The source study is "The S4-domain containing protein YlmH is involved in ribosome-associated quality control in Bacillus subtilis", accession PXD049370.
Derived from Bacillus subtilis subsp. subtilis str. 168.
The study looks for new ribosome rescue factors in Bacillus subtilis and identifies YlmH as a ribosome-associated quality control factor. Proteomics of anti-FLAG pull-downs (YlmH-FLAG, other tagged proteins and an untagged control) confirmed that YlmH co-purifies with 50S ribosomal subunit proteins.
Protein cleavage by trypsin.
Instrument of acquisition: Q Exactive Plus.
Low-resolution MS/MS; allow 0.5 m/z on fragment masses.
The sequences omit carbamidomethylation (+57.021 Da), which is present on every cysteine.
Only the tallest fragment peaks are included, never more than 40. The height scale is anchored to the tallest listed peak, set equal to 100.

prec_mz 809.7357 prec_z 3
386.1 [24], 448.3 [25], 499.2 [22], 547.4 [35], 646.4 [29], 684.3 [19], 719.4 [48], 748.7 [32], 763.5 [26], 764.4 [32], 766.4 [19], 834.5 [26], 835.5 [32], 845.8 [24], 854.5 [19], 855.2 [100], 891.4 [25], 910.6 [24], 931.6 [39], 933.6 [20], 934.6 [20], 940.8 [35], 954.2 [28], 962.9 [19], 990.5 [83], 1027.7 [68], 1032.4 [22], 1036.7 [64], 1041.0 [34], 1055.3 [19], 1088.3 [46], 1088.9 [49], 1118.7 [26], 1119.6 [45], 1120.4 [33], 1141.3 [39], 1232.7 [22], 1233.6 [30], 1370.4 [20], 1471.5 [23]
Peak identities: 448.3 y4; 547.4 y5; 646.4 y6; 719.4 b7; 748.7 b14(2+); 855.2 y16(2+); 891.4 b17(2+); 910.6 y17-H2O(2+); 931.6 y9; 940.8 b18(2+); 954.2 y18-H2O(2+); 962.9 y18(2+); 990.5 b19(2+); 1036.7 y19(2+); 1041.0 b20(2+); 1141.3 b22(2+); 1232.7 y12
First choice: GQAVFSEPYTDEATGDIVVTISK
Posterior probability: 90%
Precursor mass error: -0.0 ppm | Intensity explained: 51% | Bond coverage: 10 of 22 | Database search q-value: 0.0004 | Source protein: Methyl-accepting chemotaxis protein TlpB (tlpB, P39217) | Residues: 148-170 | Measured neutral mass: 2426.185 Da